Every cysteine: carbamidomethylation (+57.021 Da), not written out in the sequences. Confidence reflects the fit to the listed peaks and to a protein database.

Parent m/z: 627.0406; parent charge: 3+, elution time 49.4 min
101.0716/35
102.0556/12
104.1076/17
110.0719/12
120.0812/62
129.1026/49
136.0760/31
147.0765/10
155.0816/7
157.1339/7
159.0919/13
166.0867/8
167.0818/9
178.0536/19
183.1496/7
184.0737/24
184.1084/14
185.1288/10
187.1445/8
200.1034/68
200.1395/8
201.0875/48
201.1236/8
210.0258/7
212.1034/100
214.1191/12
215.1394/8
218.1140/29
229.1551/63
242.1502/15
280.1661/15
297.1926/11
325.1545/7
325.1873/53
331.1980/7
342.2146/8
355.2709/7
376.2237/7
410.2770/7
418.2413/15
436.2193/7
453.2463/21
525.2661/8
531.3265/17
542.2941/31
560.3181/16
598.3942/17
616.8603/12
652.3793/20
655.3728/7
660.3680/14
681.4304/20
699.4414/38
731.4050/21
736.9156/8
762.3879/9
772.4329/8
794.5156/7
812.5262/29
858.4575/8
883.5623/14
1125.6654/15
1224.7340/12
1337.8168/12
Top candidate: KLLSGVTIAQGGVLPNIQA - 99%
PTMs: none
Monoisotopic mass: 1878.0938 Da
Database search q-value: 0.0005
Observed mass: 1878.100 Da
Termini: one end was not made by the enzyme
Identified fragments:
218.1140 → y2 +QA
331.1980 → y3 +I
542.2941 → y5 +PN
655.3728 → y6 +L
355.2709 → b3 +KLL
598.3942 → b6 +SGV
699.4414 → b7 +T
812.5262 → b8 +I
883.5623 → b9 +A
1125.6654 → b12 +QGG
1224.7340 → b13 +V
1337.8168 → b14 +L
200.1034 → y2-H2O
201.0875 → y2-NH3
525.2661 → y5-NH3
681.4304 → b7-H2O
794.5156 → b8-H2O
214.1191 → int GGV
325.1873 → int LPN
453.2463 → int PNIQ
101.0716 → Q immonium

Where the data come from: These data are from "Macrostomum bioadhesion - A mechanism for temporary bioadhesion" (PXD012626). The sample originates from Macrostomum lignano. Experimental condition: strain: DV1; material: tail tissue; extract: deglycosylated. The protease used was Lys-N. Recorded with HCD fragmentation (instrument: Q Exactive).